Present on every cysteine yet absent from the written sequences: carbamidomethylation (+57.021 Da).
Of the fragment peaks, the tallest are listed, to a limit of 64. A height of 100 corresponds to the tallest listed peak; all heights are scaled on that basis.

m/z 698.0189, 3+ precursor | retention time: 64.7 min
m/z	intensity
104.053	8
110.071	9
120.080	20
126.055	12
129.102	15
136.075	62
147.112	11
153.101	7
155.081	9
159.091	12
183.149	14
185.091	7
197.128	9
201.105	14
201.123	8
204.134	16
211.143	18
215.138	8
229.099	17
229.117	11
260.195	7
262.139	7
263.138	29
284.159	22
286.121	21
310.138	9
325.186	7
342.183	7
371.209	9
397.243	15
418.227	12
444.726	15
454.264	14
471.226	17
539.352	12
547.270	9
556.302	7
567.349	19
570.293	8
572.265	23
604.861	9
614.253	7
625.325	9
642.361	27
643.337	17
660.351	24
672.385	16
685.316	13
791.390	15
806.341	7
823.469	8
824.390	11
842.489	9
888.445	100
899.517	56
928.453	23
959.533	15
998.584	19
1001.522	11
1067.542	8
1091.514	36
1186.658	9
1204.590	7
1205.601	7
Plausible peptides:
- KQEGLSPMGYLPMLEVDGK	0.99
Modifications: none; Chemical formula: C92H150N22O29S2; Theoretical neutral mass: 2091.0380 Da; Intensity explained: 57%; Backbone bonds with an ion: 11 of 18; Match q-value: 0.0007; From protein: Uncharacterized protein LOC116290139 (LOC116290139, A0A6P8H980); Order taken from the database: K1-L5, P7-G9, V16-D17
Annotated peaks: 104.053 imm M, 120.080 b2-H2O^2, 129.102 y1-H2O, 136.075 imm Y, 147.112 y1, 183.149 LP-CO internal, 185.091 b3-NH3^2, 201.105 y4-NH3^2, 201.123 LS internal, 204.134 y2, 211.143 LP internal, 229.099 PM internal, 229.117 EV internal, 286.121 PMG internal, 342.183 LPM internal, 418.227 y4, 444.726 y8^2, 471.226 PMLE internal, 547.270 y5, 556.302 b5, 570.293 PMLEV internal, 625.325 b6-H2O, 643.337 b6, 660.351 y6, 685.316 PMLEVD internal, 791.390 y7, 888.445 y8, 928.453 b9, 1001.522 y9, 1091.514 b10, 1204.590 b11, 1205.601 b11 isotope

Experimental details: The material is from Actinia fragacea. Sample details: extract: SDT buffer protein extract, trypsin digest. The protein sample was treated with trypsin for digestion. MS/MS on Q Exactive HF, fragmentation by HCD.